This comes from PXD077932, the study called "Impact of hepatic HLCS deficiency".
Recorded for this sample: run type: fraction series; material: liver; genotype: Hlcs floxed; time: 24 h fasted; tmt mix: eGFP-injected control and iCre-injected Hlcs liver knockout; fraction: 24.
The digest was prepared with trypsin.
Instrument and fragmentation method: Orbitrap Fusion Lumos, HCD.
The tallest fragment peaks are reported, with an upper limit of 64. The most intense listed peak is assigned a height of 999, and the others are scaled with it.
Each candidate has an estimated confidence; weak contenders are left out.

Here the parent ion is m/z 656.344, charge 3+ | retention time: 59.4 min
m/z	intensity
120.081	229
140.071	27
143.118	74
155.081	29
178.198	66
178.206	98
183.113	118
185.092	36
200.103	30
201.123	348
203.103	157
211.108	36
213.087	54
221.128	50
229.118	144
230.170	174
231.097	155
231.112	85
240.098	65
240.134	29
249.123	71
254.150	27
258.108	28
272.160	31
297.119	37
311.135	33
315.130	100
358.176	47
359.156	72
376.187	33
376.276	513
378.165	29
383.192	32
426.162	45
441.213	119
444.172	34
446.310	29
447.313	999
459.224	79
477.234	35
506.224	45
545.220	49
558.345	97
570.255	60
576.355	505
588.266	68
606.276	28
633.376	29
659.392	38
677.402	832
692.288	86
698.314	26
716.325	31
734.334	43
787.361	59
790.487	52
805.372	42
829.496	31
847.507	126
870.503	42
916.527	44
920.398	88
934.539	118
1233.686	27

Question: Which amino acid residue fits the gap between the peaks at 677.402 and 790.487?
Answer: The peaks are 113.085 apart, matching leucine or isoleucine (L/I) with residue mass 113.084.

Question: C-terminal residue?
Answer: Lysine (K)

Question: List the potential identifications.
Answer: EVFTEQADLSGITEAK[+229.1629]
Reliability: 99%
Close rivals: -

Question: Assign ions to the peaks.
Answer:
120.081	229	F immonium
140.071	27	?
143.118	74	?
155.081	29	?
178.198	66	?
178.206	98	?
183.113	118	?
185.092	36	?
200.103	30	int QA
201.123	348	a2
203.103	157	int TE-CO
211.108	36	b2-H2O
213.087	54	int TE-H2O
221.128	50	int FT-CO
229.118	144	b2
230.170	174	cleaved tag
231.097	155	int TE
231.112	85	int FT-H2O
240.098	65	int EQ-H2O
240.134	29	?
249.123	71	int FT
254.150	27	int GIT-H2O
258.108	28	int EQ
272.160	31	int GIT
297.119	37	?
311.135	33	?
315.130	100	int QAD
358.176	47	b3-H2O
359.156	72	int TEQ
376.187	33	b3
376.276	513	y1
378.165	29	int FTE
383.192	32	?
426.162	45	?
441.213	119	?
444.172	34	int EQAD
446.310	29	?
447.313	999	y2
459.224	79	b4-H2O
477.234	35	b4
506.224	45	int FTEQ
545.220	49	?
558.345	97	y3-H2O
570.255	60	?
576.355	505	y3
588.266	68	b5-H2O
606.276	28	b5
633.376	29	?
659.392	38	y4-H2O
677.402	832	y4
692.288	86	?
698.314	26	?
716.325	31	b6-H2O
734.334	43	b6
787.361	59	b7-H2O
790.487	52	y5
805.372	42	b7
829.496	31	y6-H2O
847.507	126	y6
870.503	42	?
916.527	44	y7-H2O
920.398	88	b8
934.539	118	y7
1233.686	27	y10

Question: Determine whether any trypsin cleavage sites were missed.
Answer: Zero.

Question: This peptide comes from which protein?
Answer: Serine (or cysteine) peptidase inhibitor, clade A, member 3K (Serpina3k, A0A0R4J0I1), residues 335 to 350.

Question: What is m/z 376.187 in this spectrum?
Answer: That's b3 at m/z 376.187, in other words the first 3 residues (EVF), charge 1+.